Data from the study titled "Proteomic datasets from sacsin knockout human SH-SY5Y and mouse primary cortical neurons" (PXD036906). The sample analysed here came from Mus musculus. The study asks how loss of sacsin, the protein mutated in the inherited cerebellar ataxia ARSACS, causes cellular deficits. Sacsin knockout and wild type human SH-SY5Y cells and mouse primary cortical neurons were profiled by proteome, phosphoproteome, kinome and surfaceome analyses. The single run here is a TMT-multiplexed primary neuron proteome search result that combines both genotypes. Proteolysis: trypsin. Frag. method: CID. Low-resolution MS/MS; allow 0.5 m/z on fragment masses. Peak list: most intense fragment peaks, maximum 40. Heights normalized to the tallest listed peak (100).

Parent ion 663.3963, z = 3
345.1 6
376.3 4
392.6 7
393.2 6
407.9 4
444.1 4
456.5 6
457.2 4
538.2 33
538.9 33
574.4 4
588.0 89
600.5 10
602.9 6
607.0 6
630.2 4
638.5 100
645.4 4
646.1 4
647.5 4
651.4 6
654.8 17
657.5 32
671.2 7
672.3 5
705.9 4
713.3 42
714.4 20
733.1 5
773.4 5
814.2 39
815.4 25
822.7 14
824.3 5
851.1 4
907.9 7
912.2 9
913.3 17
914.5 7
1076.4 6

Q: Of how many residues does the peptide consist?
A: Its length is 16 residues.

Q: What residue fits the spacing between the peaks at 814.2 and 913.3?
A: Observed difference: 99.1. Matching residue: valine (V). Residue mass: 99.1.

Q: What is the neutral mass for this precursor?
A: M = (m/z − 1.00728) × 3 = 1987.167 Da.

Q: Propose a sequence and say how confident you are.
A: [+229.1629]-TINILQYVTPTAVGIR
Posterior probability: 99%

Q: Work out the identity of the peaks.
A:
ion	m/z
y3+	345.1
y8++	407.9
y9++	457.2
y10++	538.9
b8++	588.0
y11++	602.9
b9++	638.5
parent-H2O+++	657.5
b4+	671.2
y7+	713.3
y7+ M+1	714.4
y8+	814.2
b13++	822.7
b6+	912.2
y9+	913.3
y10+	1076.4

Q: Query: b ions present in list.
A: b4, b6, b8, b9 and b13.

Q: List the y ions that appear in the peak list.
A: y3, y7, y8, y9, y10 and y11.

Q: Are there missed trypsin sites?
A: Missed sites: 0.